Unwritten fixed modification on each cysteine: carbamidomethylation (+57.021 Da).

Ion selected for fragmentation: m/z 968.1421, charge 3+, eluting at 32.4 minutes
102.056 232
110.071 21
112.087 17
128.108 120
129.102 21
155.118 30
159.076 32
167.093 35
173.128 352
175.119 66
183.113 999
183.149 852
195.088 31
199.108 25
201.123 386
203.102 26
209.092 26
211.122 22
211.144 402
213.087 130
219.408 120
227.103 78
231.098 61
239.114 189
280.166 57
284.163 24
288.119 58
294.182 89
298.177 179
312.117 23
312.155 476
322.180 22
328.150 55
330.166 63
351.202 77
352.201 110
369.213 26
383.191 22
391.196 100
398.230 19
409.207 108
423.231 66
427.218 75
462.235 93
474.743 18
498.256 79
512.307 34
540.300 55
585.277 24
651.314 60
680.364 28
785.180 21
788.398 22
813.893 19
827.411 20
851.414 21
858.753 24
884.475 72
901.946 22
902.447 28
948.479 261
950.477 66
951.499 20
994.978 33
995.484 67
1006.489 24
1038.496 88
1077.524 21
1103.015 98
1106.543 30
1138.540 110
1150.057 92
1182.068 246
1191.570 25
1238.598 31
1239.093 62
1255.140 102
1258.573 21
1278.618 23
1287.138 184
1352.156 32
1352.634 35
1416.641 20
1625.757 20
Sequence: VTEPISAESGEQVERVNEPSILEM[+15.9949]SR
Est. probability: 0.99
Competing matches: nothing close
Elemental formula: C120H200N34O47S
Calculated monoisotopic mass: 2901.4026 Da
Mass error: +0.7 ppm
Backbone bonds with an ion: 16 of 25
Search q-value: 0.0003
Protein match: Apolipoprotein L1 (APOL1, O14791)
Protein positions: 306-331
Taxon: Homo sapiens
Order not shown by the fragments: V1-T2, G10-E11, Q12-V13, E14-V16, S20-I21, L22-S25
What each peak is: 102.06 [imm E], 112.09 [imm R-17], 159.08 [internal-SA], 173.13 [a2], 175.12 [y1], 183.11 [b2-18], 183.15 [internal-PI-28], 199.11 [internal-EP-28], 201.12 [b2], 203.10 [internal-TE-28], 209.09 [internal-EP-18], 211.14 [internal-PI], 213.09 [internal-TE-18], 227.10 [internal-EP], 231.10 [internal-TE], 280.17 [internal-PIS-18], 288.12 [internal-SAE], 298.18 [internal-PIS], 312.16 [b3-18], 328.15 [internal-TEP], 330.17 [b3], 369.21 [internal-PISA], 409.21 [b4-18], 427.22 [b4], 474.74 [y8^2], 498.26 [internal-PISAE], 512.31 [a5], 540.30 [b5], 651.31 [y5], 680.36 [b7-18], 788.40 [y13^2], 827.41 [b8], 851.41 [y7], 884.48 [y8-64], 901.95 [y15^2], 902.45 [y15^2 iso1], 948.48 [y8], 994.98 [y17^2], 995.48 [y17^2 iso1], 1038.50 [y18^2], 1077.52 [y9], 1103.02 [y19^2], 1106.54 [y20-64^2], 1138.54 [y20^2], 1150.06 [y21-64^2], 1182.07 [y21^2], 1191.57 [y10], 1238.60 [y22^2], 1239.09 [b23-17^2], 1278.62 [y23-17^2], 1287.14 [y23^2]

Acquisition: Sample organism: Homo sapiens. Proteins were cut into peptides with trypsin. Which instrument? Q Exactive.